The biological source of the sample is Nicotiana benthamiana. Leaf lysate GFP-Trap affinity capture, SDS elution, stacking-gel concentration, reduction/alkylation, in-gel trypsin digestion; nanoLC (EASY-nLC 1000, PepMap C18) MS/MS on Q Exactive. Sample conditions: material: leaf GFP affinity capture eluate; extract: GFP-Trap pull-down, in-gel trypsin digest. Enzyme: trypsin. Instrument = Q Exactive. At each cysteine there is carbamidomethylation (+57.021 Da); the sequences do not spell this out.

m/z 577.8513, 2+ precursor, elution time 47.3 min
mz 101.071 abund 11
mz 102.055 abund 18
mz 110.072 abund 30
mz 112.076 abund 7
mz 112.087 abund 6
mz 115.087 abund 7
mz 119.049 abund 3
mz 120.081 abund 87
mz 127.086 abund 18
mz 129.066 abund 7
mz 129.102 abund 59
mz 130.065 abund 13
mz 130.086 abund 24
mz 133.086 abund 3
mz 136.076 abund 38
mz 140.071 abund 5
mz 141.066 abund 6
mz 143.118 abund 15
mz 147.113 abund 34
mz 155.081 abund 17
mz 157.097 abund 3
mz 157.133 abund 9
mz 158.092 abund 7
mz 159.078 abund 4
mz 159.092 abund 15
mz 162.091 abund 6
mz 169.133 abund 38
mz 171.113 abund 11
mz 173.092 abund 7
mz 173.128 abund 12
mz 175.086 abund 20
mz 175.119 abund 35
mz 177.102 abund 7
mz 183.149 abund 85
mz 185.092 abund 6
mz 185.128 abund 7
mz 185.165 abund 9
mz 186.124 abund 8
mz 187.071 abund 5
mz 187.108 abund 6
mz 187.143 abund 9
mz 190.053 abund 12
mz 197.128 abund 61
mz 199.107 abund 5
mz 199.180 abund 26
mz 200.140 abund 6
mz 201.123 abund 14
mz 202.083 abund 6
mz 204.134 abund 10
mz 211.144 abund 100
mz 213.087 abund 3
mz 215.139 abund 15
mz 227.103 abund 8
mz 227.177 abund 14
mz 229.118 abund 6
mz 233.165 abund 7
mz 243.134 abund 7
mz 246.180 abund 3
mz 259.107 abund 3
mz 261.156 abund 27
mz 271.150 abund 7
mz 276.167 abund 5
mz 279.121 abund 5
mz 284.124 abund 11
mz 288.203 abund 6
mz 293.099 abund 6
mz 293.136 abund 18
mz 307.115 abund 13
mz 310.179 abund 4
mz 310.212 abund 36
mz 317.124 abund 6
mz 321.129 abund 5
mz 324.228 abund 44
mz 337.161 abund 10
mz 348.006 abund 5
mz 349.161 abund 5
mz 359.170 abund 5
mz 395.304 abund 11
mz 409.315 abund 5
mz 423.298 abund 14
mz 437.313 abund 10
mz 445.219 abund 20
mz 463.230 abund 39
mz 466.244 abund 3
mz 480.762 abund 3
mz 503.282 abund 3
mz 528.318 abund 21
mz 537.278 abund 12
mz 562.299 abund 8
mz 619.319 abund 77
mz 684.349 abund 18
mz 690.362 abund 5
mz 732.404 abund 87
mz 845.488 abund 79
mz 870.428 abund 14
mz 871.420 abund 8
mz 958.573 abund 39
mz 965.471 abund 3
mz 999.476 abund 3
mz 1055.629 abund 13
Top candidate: VPIILGMGGIGK (75%)
Observed mass: 1153.688 Da
Marked peaks:
129.102	y1-H2O+
130.086	y1-NH3+
147.113	y1+
169.133	a2+
186.124	y2-H2O+
187.108	y2-NH3+
197.128	b2+
204.134	y2+
310.212	b3+
324.228	internal PII
395.304	a4+
423.298	b4+
437.313	internal PIIL
528.318	y11++
562.299	y6+
619.319	y7+
732.404	y8+
845.488	y9+
958.573	y10+
1055.629	y11+